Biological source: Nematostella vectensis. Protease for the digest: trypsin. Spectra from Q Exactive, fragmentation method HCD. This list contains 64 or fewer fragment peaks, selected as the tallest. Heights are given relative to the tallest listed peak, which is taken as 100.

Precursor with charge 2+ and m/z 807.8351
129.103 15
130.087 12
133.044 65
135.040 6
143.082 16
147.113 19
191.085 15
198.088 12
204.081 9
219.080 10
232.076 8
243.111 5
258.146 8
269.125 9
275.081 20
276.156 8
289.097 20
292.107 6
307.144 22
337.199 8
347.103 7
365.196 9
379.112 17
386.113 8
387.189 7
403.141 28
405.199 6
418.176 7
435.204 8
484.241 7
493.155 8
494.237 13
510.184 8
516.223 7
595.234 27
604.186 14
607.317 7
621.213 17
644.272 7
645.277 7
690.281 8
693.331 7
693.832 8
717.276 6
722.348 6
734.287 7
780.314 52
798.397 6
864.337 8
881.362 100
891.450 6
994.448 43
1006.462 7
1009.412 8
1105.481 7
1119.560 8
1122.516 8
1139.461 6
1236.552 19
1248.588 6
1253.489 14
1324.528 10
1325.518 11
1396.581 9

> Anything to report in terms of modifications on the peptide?
Yes, record carbamidomethylation on C3, carbamidomethylation on C10 and carbamidomethylation on C12.

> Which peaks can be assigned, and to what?
881.362 y7; 133.044 immonium C(cam); 780.314 y6; 994.448 y8; 403.141 internal-C(cam)NQ; 595.234 y4; 307.144 y2; 275.081 internal-C(cam)N; 289.097 internal-QC(cam); 147.113 y1; 1236.552 y10; 621.213 b5; 379.112 b3; 191.085 a2; 129.103 y1-H2O; 604.186 b5-NH3; 130.087 y1-NH3; 219.080 b2; 1396.581 y11; 1122.516 y9; 493.155 b4; 435.204 y3; 864.337 y7-NH3; 690.281 y11-NH3++; 1105.481 y9-NH3; 516.223 internal-C(cam)NQI; 418.176 y3-NH3; 717.276 b6-NH3; 243.111 internal-NQ

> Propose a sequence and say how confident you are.
SMC(cam)NQITGQC(cam)QC(cam)K
Conf.: very strong

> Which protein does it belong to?
Laminin subunit beta-1 (NEMVEDRAFT_v1g187372, A7S9X8), residues 1075 to 1087.

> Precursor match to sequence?
Calculated m/z 807.8282 implies an error of +8.5 ppm.